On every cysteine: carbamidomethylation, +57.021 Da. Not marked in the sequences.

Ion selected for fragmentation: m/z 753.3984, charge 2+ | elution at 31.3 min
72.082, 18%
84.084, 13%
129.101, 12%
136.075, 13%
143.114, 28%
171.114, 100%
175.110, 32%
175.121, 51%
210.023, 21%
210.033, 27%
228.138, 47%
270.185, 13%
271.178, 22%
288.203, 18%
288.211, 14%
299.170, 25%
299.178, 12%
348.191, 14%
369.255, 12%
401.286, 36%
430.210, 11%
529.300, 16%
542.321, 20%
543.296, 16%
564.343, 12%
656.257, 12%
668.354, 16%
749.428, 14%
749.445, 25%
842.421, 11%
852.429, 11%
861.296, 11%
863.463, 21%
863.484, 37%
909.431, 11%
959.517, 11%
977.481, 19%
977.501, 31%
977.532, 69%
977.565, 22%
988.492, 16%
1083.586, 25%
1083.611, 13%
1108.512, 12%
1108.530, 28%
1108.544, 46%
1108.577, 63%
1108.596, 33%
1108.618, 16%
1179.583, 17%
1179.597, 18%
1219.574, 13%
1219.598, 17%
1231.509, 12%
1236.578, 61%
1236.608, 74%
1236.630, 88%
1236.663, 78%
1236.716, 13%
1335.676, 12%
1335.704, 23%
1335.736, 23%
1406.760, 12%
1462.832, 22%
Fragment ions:
72.082 immonium V
136.075 immonium Y
171.114 b2
175.121 y1
270.185 b3
271.178 y2-NH3
288.203 y2
299.170 internal AVGA
348.191 internal AYL
401.286 y3
564.343 y4
668.354 y12++
749.428 y6
863.463 y7
977.501 y8
1108.544 y9
1179.597 y10
1219.598 y11-NH3
1236.608 y11
1335.676 y12
What it could be: {"VAVGAMNNNAYLLR": 0.99}
PTMs: none
Chemical formula: C65H108N20O19S
Monoisotopic mass: 1504.7820 Da
Explained intensity: 34%
Backbone bonds with an ion: 11 of 13
Order not fixed by the main ion series: V1-A2, N9-A10

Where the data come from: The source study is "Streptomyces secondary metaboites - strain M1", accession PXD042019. The sample material stems from Streptomyces globisporus. The sample: strain: M1 (rhizosphere isolate); material: mycelium (intracellular proteins); time: 3 days; extract: tryptic/Lys-C peptides of TCA-precipitated protein. Enzyme: trypsin. Mass spectrometer: TripleTOF 5600.